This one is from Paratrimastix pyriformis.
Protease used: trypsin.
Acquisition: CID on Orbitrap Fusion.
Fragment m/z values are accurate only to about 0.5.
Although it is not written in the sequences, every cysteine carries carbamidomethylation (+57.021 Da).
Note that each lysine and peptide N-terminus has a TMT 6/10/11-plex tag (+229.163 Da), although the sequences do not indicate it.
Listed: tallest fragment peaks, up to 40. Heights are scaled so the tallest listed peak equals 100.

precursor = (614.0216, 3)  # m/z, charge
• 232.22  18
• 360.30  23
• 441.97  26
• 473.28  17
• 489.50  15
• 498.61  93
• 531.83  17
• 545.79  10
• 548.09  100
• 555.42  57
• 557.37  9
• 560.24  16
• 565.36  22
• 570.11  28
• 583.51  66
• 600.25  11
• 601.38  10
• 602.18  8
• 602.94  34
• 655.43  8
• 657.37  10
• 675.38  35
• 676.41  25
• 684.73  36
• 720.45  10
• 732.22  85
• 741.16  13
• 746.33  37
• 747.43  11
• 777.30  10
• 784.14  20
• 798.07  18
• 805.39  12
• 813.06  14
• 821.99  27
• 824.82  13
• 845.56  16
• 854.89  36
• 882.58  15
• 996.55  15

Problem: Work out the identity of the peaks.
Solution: y2+ at 232.22, y3+ at 360.30, y4+ at 473.28, b8-H2O++ at 489.50, b8++ at 498.61, b9++ at 548.09, y5+ at 560.24, b10++ at 583.51, b4+ at 655.43, y6-H2O+ at 657.37, y6+ at 675.38, b12++ at 684.73, b13-H2O++ at 732.22, b13++ at 741.16, y7+ at 746.33, y7+ M+1 at 747.43, b14++ at 805.39, y8+ at 845.56, b7+ at 882.58

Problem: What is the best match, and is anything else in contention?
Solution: QPSIVGALVADSIQGR
How sure: near certain

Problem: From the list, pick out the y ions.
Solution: y2, y3, y4, y5, y6, y7 and y8.

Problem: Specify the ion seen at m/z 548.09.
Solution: The annotation at m/z 548.09 is b9++, which stands for the first 9 residues (QPSIVGALV), charge 2+.

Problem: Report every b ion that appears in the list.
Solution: b4, b7, b8, b9, b10, b12, b13 and b14.